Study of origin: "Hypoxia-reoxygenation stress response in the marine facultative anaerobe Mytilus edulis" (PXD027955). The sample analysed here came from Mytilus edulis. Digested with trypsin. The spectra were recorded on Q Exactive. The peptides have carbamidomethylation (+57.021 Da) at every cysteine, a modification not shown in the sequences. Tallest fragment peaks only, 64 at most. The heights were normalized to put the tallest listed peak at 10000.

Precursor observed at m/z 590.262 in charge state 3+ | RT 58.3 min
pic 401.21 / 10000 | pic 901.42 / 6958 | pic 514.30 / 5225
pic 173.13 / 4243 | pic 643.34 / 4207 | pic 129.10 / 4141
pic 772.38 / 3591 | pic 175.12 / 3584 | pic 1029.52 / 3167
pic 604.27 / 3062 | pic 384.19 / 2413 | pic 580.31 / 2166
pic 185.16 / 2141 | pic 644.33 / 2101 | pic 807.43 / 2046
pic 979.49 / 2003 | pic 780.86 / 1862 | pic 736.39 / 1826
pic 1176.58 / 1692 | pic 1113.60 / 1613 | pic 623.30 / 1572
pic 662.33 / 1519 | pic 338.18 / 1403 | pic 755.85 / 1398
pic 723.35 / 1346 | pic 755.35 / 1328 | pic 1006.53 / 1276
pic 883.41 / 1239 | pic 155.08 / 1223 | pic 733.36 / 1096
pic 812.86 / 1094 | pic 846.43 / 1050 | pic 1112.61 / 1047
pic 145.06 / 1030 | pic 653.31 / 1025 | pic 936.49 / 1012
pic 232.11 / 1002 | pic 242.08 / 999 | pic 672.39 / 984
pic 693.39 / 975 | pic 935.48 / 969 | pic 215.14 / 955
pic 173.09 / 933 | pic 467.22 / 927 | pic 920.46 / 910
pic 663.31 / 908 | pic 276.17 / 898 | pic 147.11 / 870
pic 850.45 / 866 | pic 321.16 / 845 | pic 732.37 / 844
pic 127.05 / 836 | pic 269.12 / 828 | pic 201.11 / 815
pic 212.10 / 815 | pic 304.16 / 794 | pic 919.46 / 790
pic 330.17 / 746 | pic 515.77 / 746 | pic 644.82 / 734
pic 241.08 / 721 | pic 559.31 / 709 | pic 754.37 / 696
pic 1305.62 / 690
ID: GSDGM(ox)EFKEEELPER (near certain)
Bonds covered: 12 of 14; Protein: LIM zinc-binding domain-containing protein (MEDL_68102, A0A8S3VFX6); Observed mass: 1767.764 Da; Order not shown by the fragments: G1-S2, G4-M5
Peak annotations:
127.05 → b2-H2O
145.06 → b2
175.12 → y1
201.11 → y3++
242.08 → b3-H2O
276.17 → internal FK
304.16 → y2
384.19 → y3-NH3
401.21 → y3
514.30 → y4
643.34 → y5
653.31 → y10++
754.37 → y6-H2O
755.35 → y12++
755.85 → y12++ isotope
772.38 → y6
780.86 → y13-CH4SO++
812.86 → y13++
883.41 → y7-H2O
901.42 → y7
1029.52 → y8
1176.58 → y9
1305.62 → y10
Likely also present: ATAQNIIEYR (2+, m/z 589.81): b2 173.09, y2 338.18, y3 467.22, y4 580.31, y5 693.39, y6 807.43, y8 1006.53